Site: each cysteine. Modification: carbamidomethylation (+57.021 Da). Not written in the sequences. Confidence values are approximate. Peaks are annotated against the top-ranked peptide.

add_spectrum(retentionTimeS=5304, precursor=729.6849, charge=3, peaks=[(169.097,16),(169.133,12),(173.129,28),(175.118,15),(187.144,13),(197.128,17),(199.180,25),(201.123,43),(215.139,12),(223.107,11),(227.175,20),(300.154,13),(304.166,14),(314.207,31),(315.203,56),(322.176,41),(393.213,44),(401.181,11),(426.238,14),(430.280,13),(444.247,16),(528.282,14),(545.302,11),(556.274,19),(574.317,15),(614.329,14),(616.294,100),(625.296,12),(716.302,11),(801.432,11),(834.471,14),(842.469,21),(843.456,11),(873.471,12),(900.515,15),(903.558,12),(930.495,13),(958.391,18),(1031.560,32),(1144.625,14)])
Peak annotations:
int. PA	169.10
a2	197.13
int. LL-CO	199.18
y2-NH3	201.12
int. LL	227.18
b3-H2O	304.17
y3	315.20
b3	322.18
b4	393.21
y4-H2O	426.24
y4	444.25
a5	528.28
b5	556.27
y6	616.29
b6-H2O	625.30
y8	842.47
Suggested sequence: [Gln->pyro-Glu]-QLPAYSYGFGDYLLGDEPAK, very likely, 90%
PTMs: cyclisation to pyroglutamate on the N-terminus | Formula: C103H143N21O32 | Monoisotopic mass: 2186.0208 Da | Share of listed intensity explained: 56% | Cleavages seen: 7 of 19 | Organism: Psylliodes chrysocephalus | Neutral mass: 2186.033 Da | Order not shown by the fragments: Q1-P3, S6-Y12, G15-D16, P18-K20

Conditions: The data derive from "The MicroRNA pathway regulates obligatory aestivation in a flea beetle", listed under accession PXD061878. Sample source (organism): Psylliodes chrysocephalus. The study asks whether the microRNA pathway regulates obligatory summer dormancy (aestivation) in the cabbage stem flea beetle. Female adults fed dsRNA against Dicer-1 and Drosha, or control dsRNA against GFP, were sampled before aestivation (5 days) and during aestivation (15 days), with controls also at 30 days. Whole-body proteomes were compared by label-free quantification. Sample conditions: material: whole body, adult females (pool of 4). Peptides were generated by digestion with trypsin. Mass spectrometer: Q Exactive. Fragmentation method: HCD.